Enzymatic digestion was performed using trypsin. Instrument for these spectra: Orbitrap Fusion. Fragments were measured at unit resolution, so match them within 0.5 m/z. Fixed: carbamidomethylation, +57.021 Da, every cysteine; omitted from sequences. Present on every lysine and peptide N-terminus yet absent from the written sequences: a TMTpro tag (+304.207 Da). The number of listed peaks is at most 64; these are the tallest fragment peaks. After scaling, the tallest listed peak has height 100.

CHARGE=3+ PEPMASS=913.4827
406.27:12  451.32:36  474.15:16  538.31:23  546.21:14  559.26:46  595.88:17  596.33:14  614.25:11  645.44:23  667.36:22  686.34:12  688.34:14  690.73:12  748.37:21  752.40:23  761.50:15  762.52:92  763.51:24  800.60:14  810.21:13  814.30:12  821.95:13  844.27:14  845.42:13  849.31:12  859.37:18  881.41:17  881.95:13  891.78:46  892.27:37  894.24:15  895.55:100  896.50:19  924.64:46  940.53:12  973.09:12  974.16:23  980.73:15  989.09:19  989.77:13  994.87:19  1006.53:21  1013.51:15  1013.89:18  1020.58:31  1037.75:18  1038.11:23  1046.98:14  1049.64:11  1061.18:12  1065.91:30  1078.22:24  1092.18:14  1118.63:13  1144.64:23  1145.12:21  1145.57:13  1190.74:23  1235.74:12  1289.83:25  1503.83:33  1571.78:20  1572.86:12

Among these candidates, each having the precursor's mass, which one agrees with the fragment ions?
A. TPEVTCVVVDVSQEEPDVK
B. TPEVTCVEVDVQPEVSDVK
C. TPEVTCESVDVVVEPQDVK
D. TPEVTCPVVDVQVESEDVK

Selected: A, TPEVTCVVVDVSQEEPDVK. Number of matched b and y ions: 10 for A, 5 for B, 3 for C and 4 for D.

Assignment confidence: secure, 99%
Identified fragments:
- 451.32: y1
- 762.52: y4
- 1020.58: y6
- 1235.74: y8
- 1118.63: y17 2+
- 406.27: b1
- 1190.74: b8
- 1289.83: b9
- 645.44: b9 2+
- 1503.83: b11
- 752.40: b11 2+
- 924.64: b14 2+
- 989.09: b15 2+
- 1037.75: b16 2+
- 1144.64: b18 2+
- 763.51: y4 iso1